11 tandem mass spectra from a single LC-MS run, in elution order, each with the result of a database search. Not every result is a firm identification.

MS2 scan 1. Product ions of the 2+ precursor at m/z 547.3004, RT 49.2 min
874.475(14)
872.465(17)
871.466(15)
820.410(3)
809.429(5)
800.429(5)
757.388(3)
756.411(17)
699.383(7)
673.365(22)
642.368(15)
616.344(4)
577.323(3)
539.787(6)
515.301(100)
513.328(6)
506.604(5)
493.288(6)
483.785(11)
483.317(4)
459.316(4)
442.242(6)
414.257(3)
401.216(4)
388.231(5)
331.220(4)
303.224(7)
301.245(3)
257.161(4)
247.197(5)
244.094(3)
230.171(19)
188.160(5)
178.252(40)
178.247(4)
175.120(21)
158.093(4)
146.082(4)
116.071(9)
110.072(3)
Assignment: [TMT6plex]-TM[Oxidation]VENVR - 0.90
Identified fragments: 158.093: y1-NH3; 175.120: y1; 230.171: whole tag; 257.161: y2-NH3; 303.224: a1; 331.220: b1; 388.231: y3; 414.257: b2-CH4SO; 513.328: b3-CH4SO; 515.301: precursor-CH4SO 2+; 577.323: b3; 616.344: y5; 642.368: b4-CH4SO; 699.383: y6-CH4SO; 756.411: b5-CH4SO; 820.410: b5

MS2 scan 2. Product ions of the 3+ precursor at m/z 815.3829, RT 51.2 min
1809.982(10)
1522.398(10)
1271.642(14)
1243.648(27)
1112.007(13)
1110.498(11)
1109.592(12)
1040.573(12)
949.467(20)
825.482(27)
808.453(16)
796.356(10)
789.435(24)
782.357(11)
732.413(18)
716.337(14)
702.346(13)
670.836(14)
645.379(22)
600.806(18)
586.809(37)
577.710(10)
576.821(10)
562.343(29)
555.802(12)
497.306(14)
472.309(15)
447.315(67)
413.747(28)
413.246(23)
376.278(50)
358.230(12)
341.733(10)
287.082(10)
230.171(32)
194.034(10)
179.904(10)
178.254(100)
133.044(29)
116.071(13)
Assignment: [TMT6plex]-QRPVDASGC[Carbamidomethyl]AC[Carbamidomethyl]C[Carbamidomethyl]GSM[Oxidation]DAK[TMT6plex] - 0.99
Identified fragments: 133.044: imm C(cam); 230.171: whole tag; 358.230: b1; 376.278: y1; 413.246: b5 2+; 447.315: y2; 497.306: b2-NH3; 562.343: y3; 600.806: b9 2+; 645.379: y4-CH4SO; 716.337: b11 2+; 732.413: y5-CH4SO; 789.435: y6-CH4SO; 796.356: b12 2+; 808.453: b5-NH3; 825.482: b5; 949.467: y7-CH4SO; 1040.573: b8; 1243.648: a10; 1271.642: b10

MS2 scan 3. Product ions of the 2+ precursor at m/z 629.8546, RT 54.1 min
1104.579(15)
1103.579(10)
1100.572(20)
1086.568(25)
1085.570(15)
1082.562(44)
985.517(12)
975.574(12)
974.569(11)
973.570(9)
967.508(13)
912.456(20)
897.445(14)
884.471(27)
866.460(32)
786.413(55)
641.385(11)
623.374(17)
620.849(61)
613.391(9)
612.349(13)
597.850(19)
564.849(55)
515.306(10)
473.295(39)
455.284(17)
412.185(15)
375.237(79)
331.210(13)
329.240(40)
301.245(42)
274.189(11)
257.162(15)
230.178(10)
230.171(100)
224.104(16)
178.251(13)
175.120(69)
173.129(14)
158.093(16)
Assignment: not identified

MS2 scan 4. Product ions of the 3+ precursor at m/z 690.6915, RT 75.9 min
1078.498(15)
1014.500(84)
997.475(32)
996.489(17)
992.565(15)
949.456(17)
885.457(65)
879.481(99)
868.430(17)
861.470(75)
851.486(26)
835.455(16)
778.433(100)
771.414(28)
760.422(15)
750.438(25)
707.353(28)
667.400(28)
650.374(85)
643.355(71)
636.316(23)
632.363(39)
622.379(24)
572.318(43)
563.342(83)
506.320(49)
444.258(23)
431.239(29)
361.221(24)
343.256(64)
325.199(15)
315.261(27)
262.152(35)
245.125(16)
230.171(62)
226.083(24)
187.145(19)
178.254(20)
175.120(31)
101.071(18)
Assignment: [TMT6plex]-IYGSQTIENQAQM[Oxidation]VSR - 0.99
Identified fragments: 101.071: imm Q; 175.120: y1; 230.171: whole tag; 245.125: y2-NH3; 262.152: y2; 315.261: a1; 343.256: b1; 361.221: y3; 444.258: y4-CH4SO; 506.320: b2; 563.342: b3; 572.318: y5-CH4SO; 622.379: a4; 632.363: b4-H2O; 636.316: y5; 643.355: y6-CH4SO; 650.374: b4; 707.353: y6; 750.438: a5; 760.422: b5-H2O; 771.414: y7-CH4SO; 778.433: b5; 851.486: a6; 861.470: b6-H2O; 879.481: b6; 885.457: y8-CH4SO; 949.456: y8; 992.565: b7; 1014.500: y9-CH4SO; 1078.498: y9

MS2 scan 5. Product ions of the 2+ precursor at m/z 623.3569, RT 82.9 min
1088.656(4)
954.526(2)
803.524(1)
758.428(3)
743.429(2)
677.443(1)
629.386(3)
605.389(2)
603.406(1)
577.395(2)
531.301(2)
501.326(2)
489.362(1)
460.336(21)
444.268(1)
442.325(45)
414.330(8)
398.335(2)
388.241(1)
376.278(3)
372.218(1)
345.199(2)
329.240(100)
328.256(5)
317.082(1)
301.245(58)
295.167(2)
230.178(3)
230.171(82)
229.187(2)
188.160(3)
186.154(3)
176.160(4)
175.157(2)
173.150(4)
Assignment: [TMT6plex]-SALQNAASIAA - 0.65; or another sequence or form - 0.35
Identified fragments: 230.171: whole tag; 388.241: b2; 501.326: b3; 629.386: b4; 743.429: b5; 954.526: b8-H2O

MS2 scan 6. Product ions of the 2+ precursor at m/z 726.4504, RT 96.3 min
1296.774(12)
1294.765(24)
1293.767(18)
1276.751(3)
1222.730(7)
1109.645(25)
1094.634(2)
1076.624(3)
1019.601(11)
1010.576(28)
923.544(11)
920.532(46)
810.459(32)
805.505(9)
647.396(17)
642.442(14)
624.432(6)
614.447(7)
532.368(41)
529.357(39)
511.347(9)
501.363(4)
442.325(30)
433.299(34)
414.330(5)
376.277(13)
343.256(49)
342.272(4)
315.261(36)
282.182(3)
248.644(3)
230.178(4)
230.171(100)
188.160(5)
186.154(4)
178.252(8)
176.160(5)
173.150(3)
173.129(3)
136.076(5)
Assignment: [TMT6plex]-IVSIYDVGK[TMT6plex] - 0.99
Identified fragments: 136.076: imm Y; 230.171: whole tag; 315.261: a1; 343.256: b1; 376.277: y1; 414.330: a2; 433.299: y2; 442.325: b2; 501.363: a3; 511.347: b3-H2O; 529.357: b3; 532.368: y3; 614.447: a4; 624.432: b4-H2O; 642.442: b4; 647.396: y4; 805.505: b5; 810.459: y5; 920.532: b6; 923.544: y6; 1010.576: y7; 1019.601: b7; 1076.624: b8; 1109.645: y8

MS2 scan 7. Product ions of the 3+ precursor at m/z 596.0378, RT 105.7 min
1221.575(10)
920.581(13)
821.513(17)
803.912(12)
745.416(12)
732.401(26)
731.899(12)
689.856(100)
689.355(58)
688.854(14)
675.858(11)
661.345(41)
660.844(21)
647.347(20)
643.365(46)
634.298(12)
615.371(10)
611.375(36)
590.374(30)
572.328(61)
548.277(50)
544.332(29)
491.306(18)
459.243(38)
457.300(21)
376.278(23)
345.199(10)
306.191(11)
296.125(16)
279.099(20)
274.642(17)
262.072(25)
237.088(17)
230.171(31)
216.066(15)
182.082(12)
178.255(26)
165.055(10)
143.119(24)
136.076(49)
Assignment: [TMT6plex]-VQPGPIVYIVDK[TMT6plex] - 0.99
Identified fragments: 136.076: imm Y; 230.171: whole tag; 376.278: y1; 457.300: b2; 491.306: y2; 590.374: y3; 611.375: b4; 821.513: b6; 920.581: b7

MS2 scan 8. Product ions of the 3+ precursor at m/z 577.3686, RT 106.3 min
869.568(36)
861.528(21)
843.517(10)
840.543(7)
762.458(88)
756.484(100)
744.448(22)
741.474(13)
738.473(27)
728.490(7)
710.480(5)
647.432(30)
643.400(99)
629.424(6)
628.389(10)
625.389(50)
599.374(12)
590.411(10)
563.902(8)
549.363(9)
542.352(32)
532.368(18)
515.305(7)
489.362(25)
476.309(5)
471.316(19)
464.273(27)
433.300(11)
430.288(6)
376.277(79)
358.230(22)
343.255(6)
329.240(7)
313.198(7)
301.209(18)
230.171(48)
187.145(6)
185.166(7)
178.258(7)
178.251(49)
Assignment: [TMT6plex]-QLATLLVN[Deamidated]GTLK[TMT6plex] - 0.90
Identified fragments: 230.171: whole tag; 358.230: b1; 376.277: y1; 471.316: b2; 489.362: y2; 542.352: b3; 590.411: y3; 625.389: b4-H2O; 629.424: y4-H2O; 643.400: b4; 647.432: y4; 728.490: a5; 738.473: b5-H2O; 744.448: y5-H2O; 756.484: b5; 762.458: y5; 843.517: y6-H2O; 861.528: y6; 869.568: b6

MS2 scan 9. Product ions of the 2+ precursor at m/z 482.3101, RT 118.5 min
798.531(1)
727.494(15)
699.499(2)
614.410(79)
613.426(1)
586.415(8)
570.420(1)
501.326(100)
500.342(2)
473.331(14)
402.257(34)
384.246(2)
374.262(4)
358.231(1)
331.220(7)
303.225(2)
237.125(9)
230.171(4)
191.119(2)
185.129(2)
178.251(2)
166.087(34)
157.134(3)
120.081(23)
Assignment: [TMT6plex]-TAVILAF - 0.99
Identified fragments: 120.081: imm F; 157.134: int(LA-CO); 166.087: y1; 185.129: int(LA); 230.171: whole tag; 237.125: y2; 303.225: a1; 331.220: b1; 374.262: a2; 384.246: b2-H2O; 402.257: b2; 473.331: a3; 501.326: b3; 586.415: a4; 614.410: b4; 699.499: a5; 727.494: b5; 798.531: b6

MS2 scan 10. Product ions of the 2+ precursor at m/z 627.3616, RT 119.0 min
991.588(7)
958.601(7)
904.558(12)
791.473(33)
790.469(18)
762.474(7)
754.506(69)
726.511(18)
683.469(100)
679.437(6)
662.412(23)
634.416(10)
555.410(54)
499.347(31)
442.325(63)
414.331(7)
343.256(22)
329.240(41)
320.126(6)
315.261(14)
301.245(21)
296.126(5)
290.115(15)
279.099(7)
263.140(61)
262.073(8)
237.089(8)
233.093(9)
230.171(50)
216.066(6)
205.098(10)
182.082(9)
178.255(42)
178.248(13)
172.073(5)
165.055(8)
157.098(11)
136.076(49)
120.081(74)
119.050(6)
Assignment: [TMT6plex]-VLLAGAFGNY - 0.99
Identified fragments: 120.081: imm F; 136.076: imm Y; 172.073: int(GN); 182.082: y1; 205.098: int(FG); 230.171: whole tag; 279.099: y2-NH3; 296.126: y2; 301.245: a1; 329.240: b1; 414.331: a2; 442.325: b2; 555.410: b3; 683.469: b5; 726.511: a6; 754.506: b6; 958.601: b8

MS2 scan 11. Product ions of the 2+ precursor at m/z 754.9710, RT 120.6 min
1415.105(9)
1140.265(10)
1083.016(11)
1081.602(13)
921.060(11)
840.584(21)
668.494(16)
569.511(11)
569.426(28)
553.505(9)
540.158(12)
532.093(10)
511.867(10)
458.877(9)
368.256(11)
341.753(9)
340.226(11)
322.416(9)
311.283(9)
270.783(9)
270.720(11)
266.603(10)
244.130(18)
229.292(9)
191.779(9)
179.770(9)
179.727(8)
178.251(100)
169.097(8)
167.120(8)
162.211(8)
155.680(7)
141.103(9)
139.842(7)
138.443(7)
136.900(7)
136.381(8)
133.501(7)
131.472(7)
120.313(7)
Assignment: [TMT6plex]-LILVTAINPTPAG - 0.50; or another sequence or form - 0.50
Identified fragments: 244.130: y3; 569.426: b3; 668.494: b4; 840.584: b6

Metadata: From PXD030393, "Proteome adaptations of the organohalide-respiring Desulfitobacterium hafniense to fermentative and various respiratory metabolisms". This one is from Desulfitobacterium hafniense DCB-2. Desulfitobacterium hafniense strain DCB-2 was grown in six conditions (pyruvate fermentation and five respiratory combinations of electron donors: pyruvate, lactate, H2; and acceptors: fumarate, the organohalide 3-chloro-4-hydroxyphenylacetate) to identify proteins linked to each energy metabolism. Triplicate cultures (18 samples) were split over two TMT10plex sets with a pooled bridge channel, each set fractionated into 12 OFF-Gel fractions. Conditions of this sample: strain: DCB-2; material: cells; extract: OFF-Gel peptide fraction; fraction: 06. Digestion: trypsin. Acquired on Orbitrap Fusion Lumos with HCD.